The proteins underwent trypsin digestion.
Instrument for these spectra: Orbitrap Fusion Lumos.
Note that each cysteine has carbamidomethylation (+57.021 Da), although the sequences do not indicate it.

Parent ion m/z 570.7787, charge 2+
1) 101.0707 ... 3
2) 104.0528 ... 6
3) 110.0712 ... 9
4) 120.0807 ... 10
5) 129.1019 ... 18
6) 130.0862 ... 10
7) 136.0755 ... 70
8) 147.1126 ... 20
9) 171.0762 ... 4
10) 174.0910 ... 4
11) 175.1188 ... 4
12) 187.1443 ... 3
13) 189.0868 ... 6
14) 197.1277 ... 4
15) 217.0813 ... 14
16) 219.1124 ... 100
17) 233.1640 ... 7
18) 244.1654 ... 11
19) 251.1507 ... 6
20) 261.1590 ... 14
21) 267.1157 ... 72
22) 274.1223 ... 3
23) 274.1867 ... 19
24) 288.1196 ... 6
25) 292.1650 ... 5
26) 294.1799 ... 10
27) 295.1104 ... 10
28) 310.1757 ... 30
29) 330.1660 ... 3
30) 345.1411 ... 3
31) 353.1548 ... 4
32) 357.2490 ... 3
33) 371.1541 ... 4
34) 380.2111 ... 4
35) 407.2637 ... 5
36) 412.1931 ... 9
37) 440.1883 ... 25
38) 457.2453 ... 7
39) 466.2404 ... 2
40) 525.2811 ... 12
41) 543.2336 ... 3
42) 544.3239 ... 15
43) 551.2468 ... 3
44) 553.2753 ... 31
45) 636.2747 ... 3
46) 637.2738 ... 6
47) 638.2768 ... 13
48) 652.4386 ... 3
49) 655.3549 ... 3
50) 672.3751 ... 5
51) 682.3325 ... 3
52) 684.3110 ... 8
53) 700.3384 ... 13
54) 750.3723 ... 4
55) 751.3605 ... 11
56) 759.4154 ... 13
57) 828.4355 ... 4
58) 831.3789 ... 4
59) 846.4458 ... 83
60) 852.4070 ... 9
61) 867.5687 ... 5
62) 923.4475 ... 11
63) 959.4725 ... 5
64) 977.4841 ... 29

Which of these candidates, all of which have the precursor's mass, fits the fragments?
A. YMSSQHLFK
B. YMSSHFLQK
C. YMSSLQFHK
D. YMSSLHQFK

A: YMSSQHLFK. Matched b and y ions: 10 for A, 7 for B, 7 for C and 8 for D.

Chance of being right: 99%
Identified fragments: 101.07 [imm Q] | 104.05 [imm M] | 110.07 [imm H] | 120.08 [imm F] | 129.10 [y1-18] | 130.09 [y1-17] | 136.08 [imm Y] | 147.11 [y1] | 233.16 [int(LF-28)] | 251.15 [int(HL)] | 261.16 [int(LF)] | 267.12 [a2] | 294.18 [y2] | 295.11 [b2] | 353.15 [int(SQH)] | 380.21 [y6^2] | 407.26 [y3] | 440.19 [int(SSQH)] | 466.24 [int(SQHL)] | 544.32 [y4] | 655.35 [y5-17] | 672.38 [y5] | 759.42 [y6] | 828.44 [y7-18] | 846.45 [y7] | 959.47 [y8-18] | 977.48 [y8]